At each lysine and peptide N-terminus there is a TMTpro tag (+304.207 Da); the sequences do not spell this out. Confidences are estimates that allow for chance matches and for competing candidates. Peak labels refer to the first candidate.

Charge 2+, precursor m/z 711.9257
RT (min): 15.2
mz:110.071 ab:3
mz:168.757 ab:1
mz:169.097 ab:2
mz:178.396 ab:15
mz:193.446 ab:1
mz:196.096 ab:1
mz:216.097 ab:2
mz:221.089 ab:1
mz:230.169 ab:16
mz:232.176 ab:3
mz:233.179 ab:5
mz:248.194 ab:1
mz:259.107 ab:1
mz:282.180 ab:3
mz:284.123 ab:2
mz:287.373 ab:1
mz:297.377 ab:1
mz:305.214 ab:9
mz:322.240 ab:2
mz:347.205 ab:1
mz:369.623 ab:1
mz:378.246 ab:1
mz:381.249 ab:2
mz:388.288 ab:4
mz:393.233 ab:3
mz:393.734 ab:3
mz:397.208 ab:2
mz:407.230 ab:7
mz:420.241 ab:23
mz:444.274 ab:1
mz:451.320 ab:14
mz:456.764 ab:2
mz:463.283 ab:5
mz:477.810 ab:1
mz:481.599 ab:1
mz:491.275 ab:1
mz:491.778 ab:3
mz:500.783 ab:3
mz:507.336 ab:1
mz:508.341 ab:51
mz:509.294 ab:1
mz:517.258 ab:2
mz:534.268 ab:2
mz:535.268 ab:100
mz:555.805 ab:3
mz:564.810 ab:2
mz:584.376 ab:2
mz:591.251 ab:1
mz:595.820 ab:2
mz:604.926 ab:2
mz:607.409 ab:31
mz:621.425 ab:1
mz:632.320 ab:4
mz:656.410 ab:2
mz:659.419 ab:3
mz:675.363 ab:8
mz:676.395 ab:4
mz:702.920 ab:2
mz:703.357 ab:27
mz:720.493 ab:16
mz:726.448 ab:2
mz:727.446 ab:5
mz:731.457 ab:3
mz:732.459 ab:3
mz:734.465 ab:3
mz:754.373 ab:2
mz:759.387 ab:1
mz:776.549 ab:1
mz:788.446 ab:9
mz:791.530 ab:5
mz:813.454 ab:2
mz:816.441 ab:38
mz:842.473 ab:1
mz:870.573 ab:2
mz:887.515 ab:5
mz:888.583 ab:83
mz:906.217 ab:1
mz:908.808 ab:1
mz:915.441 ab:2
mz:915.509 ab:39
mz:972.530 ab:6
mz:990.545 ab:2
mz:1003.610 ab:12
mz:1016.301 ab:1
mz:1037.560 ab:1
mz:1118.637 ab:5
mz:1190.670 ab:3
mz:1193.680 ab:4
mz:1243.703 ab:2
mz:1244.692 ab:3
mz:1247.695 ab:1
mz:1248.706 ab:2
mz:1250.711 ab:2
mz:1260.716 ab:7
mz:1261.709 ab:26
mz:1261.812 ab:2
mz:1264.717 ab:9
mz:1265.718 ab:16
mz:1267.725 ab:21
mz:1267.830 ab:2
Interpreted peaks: 451.320 (y1) | 508.341 (y2) | 607.409 (y3) | 720.493 (y4) | 791.530 (y5) | 888.583 (y6) | 1003.610 (y7) | 420.241 (b1) | 535.268 (b2) | 632.320 (b3) | 703.357 (b4) | 816.441 (b5) | 915.509 (b6) | 972.530 (b7) | 517.258 (b2-H2O) | 675.363 (a4) | 788.446 (a5) | 887.515 (a6) | 702.920 (parent-H2O(2+)) | 169.097 (int PA) | 282.180 (int PAL) | 284.123 (int DPA) | 381.249 (int PALV) | 397.208 (int DPAL) | 305.214 (cleaved tag)
Putative IDs:
1. DDPALVGK | 0.99
Molecular formula: C51[13C]14H109N11[15N]4O19
Theoretical neutral mass: 1421.8375 Da
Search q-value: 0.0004
Source protein: Transcription regulatory protein SNF6 (SNF6, P18888)
Location: 209-216
Species: Saccharomyces cerevisiae
Order not shown by the fragments: none

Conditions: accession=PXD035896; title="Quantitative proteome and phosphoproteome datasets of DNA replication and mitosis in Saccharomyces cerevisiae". The material is from Saccharomyces cerevisiae. Conditions of this sample: strain: W303; material: cells; genotype: wild type; medium: YEPD (yeast extract, peptone, glucose); method: TMT isobaric labelling. Protease for the digest: trypsin. Fragmentation: HCD.